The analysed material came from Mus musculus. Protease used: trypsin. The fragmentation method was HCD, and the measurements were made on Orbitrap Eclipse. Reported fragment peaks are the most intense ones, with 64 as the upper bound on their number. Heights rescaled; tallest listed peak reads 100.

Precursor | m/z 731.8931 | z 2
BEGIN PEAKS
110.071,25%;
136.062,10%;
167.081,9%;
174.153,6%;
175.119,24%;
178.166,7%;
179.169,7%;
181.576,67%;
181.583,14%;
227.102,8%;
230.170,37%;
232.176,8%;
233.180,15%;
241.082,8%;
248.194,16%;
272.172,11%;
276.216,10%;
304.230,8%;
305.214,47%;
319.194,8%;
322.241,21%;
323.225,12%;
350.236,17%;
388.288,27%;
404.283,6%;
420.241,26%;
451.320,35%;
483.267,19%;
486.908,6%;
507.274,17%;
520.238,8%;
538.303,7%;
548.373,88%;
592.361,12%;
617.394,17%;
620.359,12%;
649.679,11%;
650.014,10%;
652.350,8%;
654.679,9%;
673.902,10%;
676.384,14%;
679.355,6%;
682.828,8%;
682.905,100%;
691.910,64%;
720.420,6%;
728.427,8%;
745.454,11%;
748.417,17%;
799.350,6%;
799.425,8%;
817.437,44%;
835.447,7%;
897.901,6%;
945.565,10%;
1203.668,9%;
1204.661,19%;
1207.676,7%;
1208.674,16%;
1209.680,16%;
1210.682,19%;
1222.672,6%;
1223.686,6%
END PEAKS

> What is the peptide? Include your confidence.
[TMTpro]-DSIQS[Phospho]PK[TMTpro]
Conf.: confident

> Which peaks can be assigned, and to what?
682.905 = parent-H3PO4++; 548.373 = y2+; 305.214 = whole tag; 817.437 = b5-H3PO4+; 451.320 = y1+; 420.241 = b1+; 617.394 = y3-H3PO4+; 748.417 = b4+; 507.274 = b2+; 592.361 = a3+; 620.359 = b3+; 745.454 = y4-H3PO4+; 945.565 = y6-H3PO4+; 720.420 = a4+